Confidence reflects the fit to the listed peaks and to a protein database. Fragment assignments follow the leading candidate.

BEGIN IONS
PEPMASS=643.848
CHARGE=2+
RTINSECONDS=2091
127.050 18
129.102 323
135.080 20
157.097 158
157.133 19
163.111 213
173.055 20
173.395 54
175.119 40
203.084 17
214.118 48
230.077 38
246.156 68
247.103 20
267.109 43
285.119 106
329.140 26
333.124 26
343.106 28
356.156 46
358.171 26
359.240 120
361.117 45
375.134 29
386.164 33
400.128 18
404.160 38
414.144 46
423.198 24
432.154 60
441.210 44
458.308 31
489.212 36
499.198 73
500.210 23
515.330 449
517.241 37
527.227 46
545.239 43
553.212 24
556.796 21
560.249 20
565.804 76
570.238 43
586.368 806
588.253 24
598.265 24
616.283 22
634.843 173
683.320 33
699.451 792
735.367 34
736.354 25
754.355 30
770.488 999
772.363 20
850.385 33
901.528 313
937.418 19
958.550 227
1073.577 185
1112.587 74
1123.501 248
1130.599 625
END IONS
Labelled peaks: 129.10 is a2; 157.10 is b2; 173.06 is int GN[+0.9840]; 175.12 is y1; 203.08 is int MA; 214.12 is b3; 230.08 is int GN[+0.9840]G; 246.16 is y2; 358.17 is a5; 359.24 is y3; 361.12 is int GN[+0.9840]GM; 375.13 is int N[+0.9840]GMA; 386.16 is b5; 458.31 is y4; 499.20 is b6-18; 515.33 is y5; 565.80 is y12(2+); 570.24 is b7-18; 586.37 is y6; 634.84 is precursor-18(2+); 683.32 is b8-18; 699.45 is y7; 754.36 is b9-18; 770.49 is y8; 772.36 is b9; 901.53 is y9; 958.55 is y10; 1073.58 is y11; 1112.59 is b13; 1130.60 is y12
Matches:
- GVGN[+0.9840]GMALAGVIAR (prob. 99%)
Modifications: deamidation on N4
Chemical formula: C54H95N17O17S
Calculated mass: 1285.6813 Da
Cleavages seen: 12 of 13
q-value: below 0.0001
Measured neutral mass: 1285.681 Da
Residues whose order the peaks leave open: G1-V2

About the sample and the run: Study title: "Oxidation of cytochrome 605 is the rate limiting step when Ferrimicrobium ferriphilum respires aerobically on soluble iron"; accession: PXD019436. Biological source: Ferrimicrobium acidiphilum DSM 19497. Experimental condition: run type: fraction series; strain: DSM 19497; material: cells; fraction: basic reverse phase fraction 11. Digestion of the proteins employed trypsin. Recorded with HCD fragmentation (instrument: Orbitrap Fusion).